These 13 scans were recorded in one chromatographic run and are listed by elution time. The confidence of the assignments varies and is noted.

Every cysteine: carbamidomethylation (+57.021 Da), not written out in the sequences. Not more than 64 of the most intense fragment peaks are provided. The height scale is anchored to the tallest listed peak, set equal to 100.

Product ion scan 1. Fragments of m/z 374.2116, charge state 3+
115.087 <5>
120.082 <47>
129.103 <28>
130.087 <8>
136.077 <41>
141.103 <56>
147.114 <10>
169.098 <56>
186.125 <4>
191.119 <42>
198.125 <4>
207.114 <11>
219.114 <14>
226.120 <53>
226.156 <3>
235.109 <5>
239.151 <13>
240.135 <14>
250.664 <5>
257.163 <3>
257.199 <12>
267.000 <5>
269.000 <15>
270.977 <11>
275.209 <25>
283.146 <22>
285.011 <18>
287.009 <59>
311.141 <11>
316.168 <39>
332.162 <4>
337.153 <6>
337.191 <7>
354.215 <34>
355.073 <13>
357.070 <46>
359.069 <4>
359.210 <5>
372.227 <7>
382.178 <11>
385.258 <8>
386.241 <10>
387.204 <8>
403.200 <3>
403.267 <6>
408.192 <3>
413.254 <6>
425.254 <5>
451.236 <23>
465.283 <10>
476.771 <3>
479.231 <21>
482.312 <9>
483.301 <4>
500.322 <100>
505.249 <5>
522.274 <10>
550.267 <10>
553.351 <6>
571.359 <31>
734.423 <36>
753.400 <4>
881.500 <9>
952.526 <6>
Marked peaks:
- y1+ +K, 147.114
- y2+ +K, 275.209
- y3+ +Q, 403.267
- y4+ +P, 500.322
- y4++, 250.664
- y5+ +A, 571.359
- y6+ +Y, 734.423
- y7+ +F, 881.500
- y8+ +A, 952.526
- y8++, 476.771
- b2+ +AP, 169.098
- b3+ +A, 240.135
- b4+ +F, 387.204
- b5+ +Y, 550.267
- y1-H2O+, 129.103
- y1-NH3+, 130.087
- y2-H2O+, 257.199
- y3-H2O+, 385.258
- y3-NH3+, 386.241
- y4-H2O+, 482.312
- a2+, 141.103
- a4+, 359.210
- a5+, 522.274
- internal-AF-CO, 191.119
- internal-PQ-CO, 198.125
- internal-YA-CO, 207.114
- internal-AF, 219.114
- internal-PQ, 226.120
- internal-YA, 235.109
- internal-QK, 257.163
- internal-FY-CO, 283.146
- internal-FY, 311.141
- internal-PAF, 316.168
- internal-YAP, 332.162
- internal-PQK, 354.215
- internal-AFY, 382.178
- internal-APQK, 425.254
- internal-PAFY, 479.231
- imm. F, 120.082
- imm. Y, 136.077
Sequences that fit:
- APAFYAPQKK (confidence 99%)
PTMs: none; Explained intensity: 75%

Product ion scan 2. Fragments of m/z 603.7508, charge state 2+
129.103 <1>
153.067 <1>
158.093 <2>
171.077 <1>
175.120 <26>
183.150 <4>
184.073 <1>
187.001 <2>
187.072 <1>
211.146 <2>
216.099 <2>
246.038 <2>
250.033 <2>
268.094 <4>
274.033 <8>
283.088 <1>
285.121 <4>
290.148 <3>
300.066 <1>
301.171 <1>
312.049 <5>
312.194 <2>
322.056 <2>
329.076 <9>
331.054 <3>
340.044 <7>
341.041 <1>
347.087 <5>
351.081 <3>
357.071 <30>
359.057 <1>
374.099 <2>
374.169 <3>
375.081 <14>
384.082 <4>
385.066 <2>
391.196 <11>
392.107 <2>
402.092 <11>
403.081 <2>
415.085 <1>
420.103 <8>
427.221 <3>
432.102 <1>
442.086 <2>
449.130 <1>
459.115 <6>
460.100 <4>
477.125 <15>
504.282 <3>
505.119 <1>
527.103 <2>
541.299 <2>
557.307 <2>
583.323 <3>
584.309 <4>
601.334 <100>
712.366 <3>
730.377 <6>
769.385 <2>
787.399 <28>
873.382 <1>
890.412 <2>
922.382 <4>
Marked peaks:
- y1+ +R, 175.120
- y2+ +D, 290.148
- y3+ +T, 391.196
- y4+ +I, 504.282
- y5+ +P, 601.334
- y5++, 301.171
- y6+ +E, 730.377
- y7+ +G, 787.399
- y1-NH3+, 158.093
- y3-NH3+, 374.169
- y5-H2O+, 583.323
- y5-NH3+, 584.309
- y6-H2O+, 712.366
- y7-H2O+, 769.385
- internal-PI-CO, 183.150
- internal-GE, 187.072
- internal-PI, 211.146
- internal-PIT, 312.194
- internal-PITD, 427.221
Sequences that fit:
- (+43.01)-N(+0.98)TCGEPITDR (confidence 85%)
PTMs: carbamylation on the N-terminus and deamidation on N1; Explained intensity: 53%

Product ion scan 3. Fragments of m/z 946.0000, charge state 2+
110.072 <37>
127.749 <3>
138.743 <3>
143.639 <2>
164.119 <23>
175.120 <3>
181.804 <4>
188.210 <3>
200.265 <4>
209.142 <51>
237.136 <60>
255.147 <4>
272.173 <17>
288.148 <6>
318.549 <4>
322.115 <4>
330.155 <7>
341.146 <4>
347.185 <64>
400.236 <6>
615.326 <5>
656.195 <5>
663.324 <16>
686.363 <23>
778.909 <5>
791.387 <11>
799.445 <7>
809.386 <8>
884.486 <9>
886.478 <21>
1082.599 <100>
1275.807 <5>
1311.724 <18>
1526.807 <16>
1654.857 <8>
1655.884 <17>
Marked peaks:
- y1+ +R, 175.120
- y2+ +P, 272.173
- y3+ +Q, 400.236
- y5+ +NT, 615.326
- y6+ +A, 686.363
- y7+ +L, 799.445
- y8+ +S, 886.478
- y10+ +PV, 1082.599
- y12+ +TQ, 1311.724
- y14+ +SQ, 1526.807
- y15+ +Q, 1654.857
- b2+ +HV, 237.136
- b7+, 809.386
- y2-NH3+, 255.147
- b3-H2O+, 347.185
- b6-H2O+, 663.324
- b7-H2O+, 791.387
- a2+, 209.142
- imm. H, 110.072
Sequences that fit:
- HVQSQTQPVSLANTQPR (confidence 99%)
PTMs: none; Explained intensity: 81%

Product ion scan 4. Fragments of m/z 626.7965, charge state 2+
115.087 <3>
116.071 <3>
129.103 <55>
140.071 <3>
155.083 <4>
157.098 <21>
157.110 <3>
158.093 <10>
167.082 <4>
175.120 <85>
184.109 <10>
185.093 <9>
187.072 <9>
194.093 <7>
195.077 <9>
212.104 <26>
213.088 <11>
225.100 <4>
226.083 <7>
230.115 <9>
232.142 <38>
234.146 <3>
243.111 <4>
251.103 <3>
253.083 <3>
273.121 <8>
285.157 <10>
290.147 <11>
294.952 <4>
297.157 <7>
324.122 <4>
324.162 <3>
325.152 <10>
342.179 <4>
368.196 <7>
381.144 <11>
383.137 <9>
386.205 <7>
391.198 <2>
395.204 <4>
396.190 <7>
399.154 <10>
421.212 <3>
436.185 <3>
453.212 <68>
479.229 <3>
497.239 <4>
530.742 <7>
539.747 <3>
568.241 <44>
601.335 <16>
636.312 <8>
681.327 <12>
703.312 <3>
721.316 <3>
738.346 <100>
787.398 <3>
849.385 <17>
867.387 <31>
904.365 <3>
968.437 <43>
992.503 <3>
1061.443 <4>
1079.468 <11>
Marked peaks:
- y1+ +R, 175.120
- y2+ +D, 290.147
- y3+ +Y, 453.212
- y4+ +D, 568.241
- y5+ +L, 681.327
- y6+ +G, 738.346
- y7+ +E, 867.387
- y8+ +T, 968.437
- b2+ +GV, 157.098
- b3+ +Q, 285.157
- b4+ +T, 386.205
- y1-H2O+, 157.110
- y1-NH3+, 158.093
- y2-NH3+, 273.121
- y3-NH3+, 436.185
- y6-NH3+, 721.316
- y7-H2O+, 849.385
- y9-NH3+, 1079.468
- y9-H2O++, 539.747
- b4-H2O+, 368.196
- b5-H2O+, 497.239
- b10-NH3+, 1061.443
- a2+, 129.103
- internal-EG, 187.072
- internal-QT-H2O, 212.104
- internal-QT, 230.115
Sequences that fit:
- GVQTEGLDYDR (confidence 99%)
PTMs: none; Explained intensity: 71%

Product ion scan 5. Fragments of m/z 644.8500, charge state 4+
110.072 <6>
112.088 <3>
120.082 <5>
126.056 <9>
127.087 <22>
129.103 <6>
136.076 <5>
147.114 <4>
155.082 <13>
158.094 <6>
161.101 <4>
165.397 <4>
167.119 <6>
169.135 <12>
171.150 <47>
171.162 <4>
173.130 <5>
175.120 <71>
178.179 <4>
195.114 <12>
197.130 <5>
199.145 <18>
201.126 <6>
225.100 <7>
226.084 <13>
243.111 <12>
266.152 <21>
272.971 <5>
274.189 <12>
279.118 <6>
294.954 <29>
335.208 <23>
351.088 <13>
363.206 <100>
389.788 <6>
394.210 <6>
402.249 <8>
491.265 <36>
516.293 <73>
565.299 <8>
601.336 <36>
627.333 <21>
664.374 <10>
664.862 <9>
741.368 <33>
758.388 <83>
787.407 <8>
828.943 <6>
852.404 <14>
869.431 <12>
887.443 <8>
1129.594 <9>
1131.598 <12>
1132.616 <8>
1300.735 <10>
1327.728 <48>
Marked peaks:
- y1+ +R, 175.120
- y2+ +V, 274.189
- y3+ +Q, 402.249
- y4+ +N, 516.293
- y6+ +NQ, 758.388
- y7+ +Q(+0.98), 887.443
- y1-NH3+, 158.094
- y5-NH3+, 627.333
- y6-NH3+, 741.368
- internal-PPA, 266.152
- internal-PPPA, 363.206
- imm. H, 110.072
- imm. R-NH3, 112.088
Sequences that fit:
- KPRVQEKQHPVPPPAQ(+0.98)NQNQVR (confidence 40%)
- KPRVQEKQ(+0.98)HPVPPPAQNQNQVR (confidence 25%)
- KPRVQ(+0.98)EKQHPVPPPAQNQNQVR (confidence 20%)
Too few site-determining ions to place the modification firmly.

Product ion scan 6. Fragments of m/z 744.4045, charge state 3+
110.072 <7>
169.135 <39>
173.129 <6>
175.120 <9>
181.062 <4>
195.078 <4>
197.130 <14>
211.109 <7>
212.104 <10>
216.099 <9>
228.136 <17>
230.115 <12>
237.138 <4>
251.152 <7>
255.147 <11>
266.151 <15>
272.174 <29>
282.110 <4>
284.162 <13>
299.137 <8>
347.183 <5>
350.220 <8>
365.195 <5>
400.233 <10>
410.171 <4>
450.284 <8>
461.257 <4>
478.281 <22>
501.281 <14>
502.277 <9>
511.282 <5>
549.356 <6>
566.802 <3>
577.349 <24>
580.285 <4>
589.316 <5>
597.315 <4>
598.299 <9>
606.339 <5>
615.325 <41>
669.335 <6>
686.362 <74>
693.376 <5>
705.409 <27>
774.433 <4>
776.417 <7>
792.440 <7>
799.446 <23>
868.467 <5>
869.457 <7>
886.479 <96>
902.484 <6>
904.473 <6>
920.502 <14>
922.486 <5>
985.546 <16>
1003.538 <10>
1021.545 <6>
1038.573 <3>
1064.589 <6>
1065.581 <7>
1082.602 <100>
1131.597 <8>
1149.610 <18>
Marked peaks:
- y1+ +R, 175.120
- y2+ +P, 272.174
- y3+ +Q, 400.233
- y4+ +T, 501.281
- y5+ +N, 615.325
- y6+ +A, 686.362
- y7+ +L, 799.446
- y8+ +S, 886.479
- y9+ +V, 985.546
- y10+ +P, 1082.602
- b2+ +VQ, 228.136
- b4+ +LH, 478.281
- b5+ +V, 577.349
- b6+ +Q, 705.409
- b7+ +S, 792.440
- b8+ +Q, 920.502
- b9+ +T, 1021.545
- b9++, 511.282
- b10+ +Q, 1149.610
- y2-NH3+, 255.147
- y5-H2O+, 597.315
- y5-NH3+, 598.299
- y6-NH3+, 669.335
- y8-H2O+, 868.467
- y8-NH3+, 869.457
- y10-H2O+, 1064.589
- y10-NH3+, 1065.581
- b2-NH3+, 211.109
- b4-NH3+, 461.257
- b7-H2O+, 774.433
- b8-H2O+, 902.484
- b9-H2O+, 1003.538
- b9-H2O++, 502.277
- b10-H2O+, 1131.597
- a4+, 450.284
- a5+, 549.356
- internal-PV-CO, 169.135
- internal-PV, 197.130
- internal-QT-H2O, 212.104
- internal-QS, 216.099
- internal-QT, 230.115
- internal-HV, 237.138
- internal-LH, 251.152
- internal-PVS-H2O, 266.151
- internal-PVS, 284.162
- internal-LHV, 350.220
- internal-HVQ, 365.195
- imm. H, 110.072
Sequences that fit:
- VQLHVQSQTQPVSLANTQPR (confidence 99%)
PTMs: none; Explained intensity: 91%

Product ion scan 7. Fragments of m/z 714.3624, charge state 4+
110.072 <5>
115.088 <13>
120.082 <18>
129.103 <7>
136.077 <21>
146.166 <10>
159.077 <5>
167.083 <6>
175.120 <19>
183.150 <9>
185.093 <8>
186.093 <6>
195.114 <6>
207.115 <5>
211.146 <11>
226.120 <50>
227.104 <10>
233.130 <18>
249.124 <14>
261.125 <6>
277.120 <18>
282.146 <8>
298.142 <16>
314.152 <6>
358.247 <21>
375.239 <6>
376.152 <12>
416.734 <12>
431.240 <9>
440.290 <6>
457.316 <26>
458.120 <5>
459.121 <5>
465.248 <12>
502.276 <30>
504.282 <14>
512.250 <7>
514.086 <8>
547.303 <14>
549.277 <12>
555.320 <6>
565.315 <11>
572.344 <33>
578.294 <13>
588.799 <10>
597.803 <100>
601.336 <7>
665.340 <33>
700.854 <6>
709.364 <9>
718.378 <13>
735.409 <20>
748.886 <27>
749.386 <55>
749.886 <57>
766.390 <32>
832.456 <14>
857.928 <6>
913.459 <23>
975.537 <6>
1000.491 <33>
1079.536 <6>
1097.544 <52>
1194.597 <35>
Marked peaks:
- y1+ +R, 175.120
- y3+ +QQ, 431.240
- y4+ +A, 502.276
- y5+ +Y, 665.340
- y6+ +T, 766.390
- y7+ +F, 913.459
- y8+ +S, 1000.491
- y9+ +P, 1097.544
- y9++, 549.277
- y10+ +P, 1194.597
- y10++, 597.803
- b5+, 565.315
- b9+, 975.537
- y9-H2O+, 1079.536
- y10-H2O++, 588.799
- b5-H2O+, 547.303
- b15-H2O++, 709.364
- internal-SA, 159.077
- internal-SP-H2O, 167.083
- internal-SP, 185.093
- internal-PP, 195.114
- internal-PQ, 226.120
- internal-PE, 227.104
- internal-FT, 249.124
- internal-PPS, 282.146
- internal-PEA, 298.142
- imm. H, 110.072
- imm. F, 120.082
- imm. Y, 136.077
Sequences that fit:
- Q(+0.98)KLGHPEALSAGTGSPQPPSFTYAQQR (confidence 90%)
PTMs: deamidation on Q1; Explained intensity: 55%

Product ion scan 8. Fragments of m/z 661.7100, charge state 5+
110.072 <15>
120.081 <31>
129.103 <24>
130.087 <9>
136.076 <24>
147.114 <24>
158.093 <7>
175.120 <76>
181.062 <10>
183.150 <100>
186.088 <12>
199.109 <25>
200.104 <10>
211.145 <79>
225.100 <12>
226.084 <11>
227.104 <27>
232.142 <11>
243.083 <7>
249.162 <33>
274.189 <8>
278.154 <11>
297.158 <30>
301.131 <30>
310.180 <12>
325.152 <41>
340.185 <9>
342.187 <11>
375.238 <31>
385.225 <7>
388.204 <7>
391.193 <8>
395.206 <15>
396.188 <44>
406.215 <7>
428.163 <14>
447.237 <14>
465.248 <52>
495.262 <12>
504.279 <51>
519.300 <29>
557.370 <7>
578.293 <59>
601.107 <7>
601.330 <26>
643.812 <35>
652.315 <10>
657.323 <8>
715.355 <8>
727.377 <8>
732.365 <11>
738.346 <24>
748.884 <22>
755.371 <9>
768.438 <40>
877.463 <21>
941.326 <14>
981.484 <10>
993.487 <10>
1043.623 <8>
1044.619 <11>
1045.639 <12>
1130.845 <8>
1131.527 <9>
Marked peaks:
- y1+ +R, 175.120
- y2+ +V, 274.189
- y3+ +T, 375.238
- y4+ +E, 504.279
- y6++ +RD, 388.204
- y8++ +PG, 465.248
- y10++ +PE, 578.293
- y11++ +M, 643.812
- y13++ +PI, 748.884
- y1-NH3+, 158.093
- internal-EPI, 340.185
- internal-PIM, 342.187
- imm. H, 110.072
- imm. Y, 136.076
Sequences that fit:
- (+42.01)-YHKQYAPRCSVCSEPIMPEPGRDETVR (confidence 90%)
PTMs: acetylation on the N-terminus; Explained intensity: 30%

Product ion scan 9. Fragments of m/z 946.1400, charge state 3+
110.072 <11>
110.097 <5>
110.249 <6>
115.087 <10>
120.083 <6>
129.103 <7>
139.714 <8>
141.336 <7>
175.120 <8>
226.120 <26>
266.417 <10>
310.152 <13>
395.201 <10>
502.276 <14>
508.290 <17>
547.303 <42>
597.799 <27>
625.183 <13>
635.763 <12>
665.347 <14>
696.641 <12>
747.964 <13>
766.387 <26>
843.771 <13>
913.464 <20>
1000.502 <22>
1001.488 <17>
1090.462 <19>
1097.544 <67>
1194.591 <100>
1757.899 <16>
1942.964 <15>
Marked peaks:
- y1+ +R, 175.120
- y4+ +AQQ, 502.276
- y5+ +Y, 665.347
- y6+ +T, 766.387
- y7+ +F, 913.464
- y8+ +S, 1000.502
- y9+ +P, 1097.544
- y10+ +P, 1194.591
- y10++, 597.799
- b5+, 547.303
- internal-PQ, 226.120
- imm. H, 110.072
- imm. F, 120.083
Sequences that fit:
- (-17.03)-QKLGHPEALSAGTGSPQPPSFTYAQQR (confidence 90%)
PTMs: cyclisation to pyroglutamate on the N-terminus; Explained intensity: 63%

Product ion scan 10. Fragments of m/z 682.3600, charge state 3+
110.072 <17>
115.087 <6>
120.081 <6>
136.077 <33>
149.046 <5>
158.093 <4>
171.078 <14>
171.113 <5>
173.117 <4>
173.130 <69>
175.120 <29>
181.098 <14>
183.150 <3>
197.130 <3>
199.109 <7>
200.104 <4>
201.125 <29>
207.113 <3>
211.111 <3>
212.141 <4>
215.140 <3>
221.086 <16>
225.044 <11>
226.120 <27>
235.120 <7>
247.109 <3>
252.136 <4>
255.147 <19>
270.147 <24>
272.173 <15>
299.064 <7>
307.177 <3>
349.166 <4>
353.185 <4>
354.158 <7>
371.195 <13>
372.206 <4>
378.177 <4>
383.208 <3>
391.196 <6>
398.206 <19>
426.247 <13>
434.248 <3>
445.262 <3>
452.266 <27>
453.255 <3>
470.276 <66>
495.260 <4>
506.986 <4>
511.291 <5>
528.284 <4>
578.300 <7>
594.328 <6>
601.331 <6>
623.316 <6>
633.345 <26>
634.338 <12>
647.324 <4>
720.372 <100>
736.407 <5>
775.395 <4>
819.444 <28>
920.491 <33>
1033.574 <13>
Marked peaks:
- y1+ +R, 175.120
- y2+ +P, 272.173
- y4+ +PT, 470.276
- y5+ +Y, 633.345
- y6+ +S, 720.372
- y7+ +V, 819.444
- y8+ +T, 920.491
- y9+ +I, 1033.574
- b2+ +SL, 201.125
- y1-NH3+, 158.093
- y2-NH3+, 255.147
- y4-H2O+, 452.266
- b3-H2O+, 270.147
- b4-H2O+, 371.195
- a2+, 173.130
- internal-TP-CO, 171.113
- internal-TP-H2O, 181.098
- internal-IT-H2O, 197.130
- internal-TP, 199.109
- internal-IT, 215.140
- internal-PQ, 226.120
- internal-QPTA, 398.206
- internal-PQPTA, 495.260
- imm. Y, 136.077
Sequences that fit:
- SLSTPQPTAQ(+0.98)ITVSYPTPR (confidence 50%)
- SLSTPQ(+0.98)PTAQITVSYPTPR (confidence 45%)
Too few site-determining ions to place the modification firmly.

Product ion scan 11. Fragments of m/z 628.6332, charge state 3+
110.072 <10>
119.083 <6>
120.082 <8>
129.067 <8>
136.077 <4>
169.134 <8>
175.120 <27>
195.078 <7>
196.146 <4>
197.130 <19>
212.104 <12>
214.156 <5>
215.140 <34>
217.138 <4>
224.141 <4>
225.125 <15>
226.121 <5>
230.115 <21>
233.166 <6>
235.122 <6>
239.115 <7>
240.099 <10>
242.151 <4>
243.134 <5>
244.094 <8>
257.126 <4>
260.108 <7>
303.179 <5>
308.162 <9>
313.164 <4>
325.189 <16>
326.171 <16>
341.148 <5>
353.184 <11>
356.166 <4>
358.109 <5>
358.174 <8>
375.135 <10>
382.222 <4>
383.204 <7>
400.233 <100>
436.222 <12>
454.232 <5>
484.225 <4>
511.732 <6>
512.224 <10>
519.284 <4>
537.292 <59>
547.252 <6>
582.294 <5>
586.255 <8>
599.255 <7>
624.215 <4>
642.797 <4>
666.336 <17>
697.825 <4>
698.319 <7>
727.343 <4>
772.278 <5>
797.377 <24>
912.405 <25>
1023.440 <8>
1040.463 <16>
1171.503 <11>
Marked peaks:
- y1+ +R, 175.120
- y2+ +Q, 303.179
- y3+ +P, 400.233
- y4+ +H, 537.292
- y5+ +E, 666.336
- y6+ +M, 797.377
- y7+ +D, 912.405
- y8+ +Q, 1040.463
- y9+ +M, 1171.503
- y9++, 586.255
- y10++ +L, 642.797
- b2+ +QL, 242.151
- y3-H2O+, 382.222
- y3-NH3+, 383.204
- y4-H2O+, 519.284
- y8-NH3+, 1023.440
- y8-H2O++, 511.732
- y8-NH3++, 512.224
- y11-H2O++, 698.319
- b2-H2O+, 224.141
- b2-NH3+, 225.125
- b3-H2O+, 325.189
- b3-NH3+, 326.171
- b4-NH3+, 454.232
- b5-H2O+, 582.294
- a2+, 214.156
- internal-LT-H2O, 197.130
- internal-TQ-H2O, 212.104
- internal-LT, 215.140
- internal-PQ, 226.121
- internal-TQ, 230.115
- internal-HP, 235.122
- internal-Q(+0.98)L, 243.134
- internal-QD, 244.094
- internal-MQ, 260.108
- internal-MQD, 375.135
- imm. H, 110.072
Sequences that fit:
- QLTQQ(+0.98)LMQDMEHPQR (confidence 55%)
- QLTQ(+0.98)QLMQDMEHPQR (confidence 40%)
Too few site-determining ions to place the modification firmly.

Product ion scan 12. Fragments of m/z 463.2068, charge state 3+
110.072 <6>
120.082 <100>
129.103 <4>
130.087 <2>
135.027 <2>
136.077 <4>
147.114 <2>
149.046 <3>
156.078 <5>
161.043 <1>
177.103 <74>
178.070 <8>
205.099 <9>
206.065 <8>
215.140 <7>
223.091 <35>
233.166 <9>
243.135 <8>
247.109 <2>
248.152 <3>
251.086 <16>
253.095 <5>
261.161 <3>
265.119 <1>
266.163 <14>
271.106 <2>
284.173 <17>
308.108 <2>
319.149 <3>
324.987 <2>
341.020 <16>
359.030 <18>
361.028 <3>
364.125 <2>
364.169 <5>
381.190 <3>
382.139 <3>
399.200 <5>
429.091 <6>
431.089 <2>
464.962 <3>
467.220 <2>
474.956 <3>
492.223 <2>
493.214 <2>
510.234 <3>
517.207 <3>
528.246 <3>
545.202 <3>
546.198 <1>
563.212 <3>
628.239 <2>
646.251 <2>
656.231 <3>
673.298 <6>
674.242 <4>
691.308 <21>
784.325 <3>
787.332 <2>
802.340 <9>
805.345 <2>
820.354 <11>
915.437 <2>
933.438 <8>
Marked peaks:
- y1+ +K, 147.114
- y2+ +H, 284.173
- y3+ +D, 399.200
- y4+ +E, 528.246
- y5+ +Y, 691.308
- y6+ +E, 820.354
- y7+ +L, 933.438
- y7++, 467.220
- b2+ +FC, 308.108
- y1-H2O+, 129.103
- y1-NH3+, 130.087
- y2-H2O+, 266.163
- y3-H2O+, 381.190
- y4-H2O+, 510.234
- y5-H2O+, 673.298
- y6-H2O+, 802.340
- internal-EDH-H2O, 364.125
- internal-EDH, 382.139
- internal-YEDH, 545.202
- imm. H, 110.072
- imm. F, 120.082
- imm. Y, 136.077
Sequences that fit:
- FCFLEYEDHK (confidence 99%)
PTMs: only the fixed ones; Explained intensity: 44%

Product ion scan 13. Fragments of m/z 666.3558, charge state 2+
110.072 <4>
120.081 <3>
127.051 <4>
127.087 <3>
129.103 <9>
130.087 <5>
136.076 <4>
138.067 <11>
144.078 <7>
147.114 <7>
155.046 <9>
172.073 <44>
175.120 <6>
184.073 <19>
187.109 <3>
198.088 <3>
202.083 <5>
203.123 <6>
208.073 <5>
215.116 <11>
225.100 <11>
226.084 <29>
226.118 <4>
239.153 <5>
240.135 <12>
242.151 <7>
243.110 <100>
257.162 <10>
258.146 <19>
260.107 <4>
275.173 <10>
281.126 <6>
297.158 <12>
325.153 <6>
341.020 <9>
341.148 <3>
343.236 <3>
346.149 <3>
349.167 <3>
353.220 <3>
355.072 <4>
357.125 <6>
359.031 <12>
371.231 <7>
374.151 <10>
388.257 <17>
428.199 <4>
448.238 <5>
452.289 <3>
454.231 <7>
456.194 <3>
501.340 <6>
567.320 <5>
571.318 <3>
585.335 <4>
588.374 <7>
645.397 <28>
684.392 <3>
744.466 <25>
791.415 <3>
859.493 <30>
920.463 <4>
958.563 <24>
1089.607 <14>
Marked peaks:
- y1+ +K, 147.114
- y2+ +Q, 275.173
- y3+ +L, 388.257
- y4+ +L, 501.340
- y5+ +S, 588.374
- y6+ +G, 645.397
- y7+ +V, 744.466
- y8+ +D, 859.493
- y9+ +V, 958.563
- y10+ +M, 1089.607
- b2+ +NG, 172.073
- b3+ +A, 243.110
- b4+ +M, 374.151
- y1-H2O+, 129.103
- y1-NH3+, 130.087
- y2-H2O+, 257.162
- y2-NH3+, 258.146
- y3-NH3+, 371.231
- b2-NH3+, 155.046
- b3-H2O+, 225.100
- b3-NH3+, 226.084
- b4-NH3+, 357.125
- b5-NH3+, 456.194
- a2+, 144.078
- a3+, 215.116
- internal-LQ, 242.151
- internal-GAM, 260.107
Sequences that fit:
- NGAMVDVGSLLQK (confidence 99%)
PTMs: none; Explained intensity: 70%

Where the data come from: The biological source of the sample is Homo sapiens. The technique used to fragment the peptides was HCD.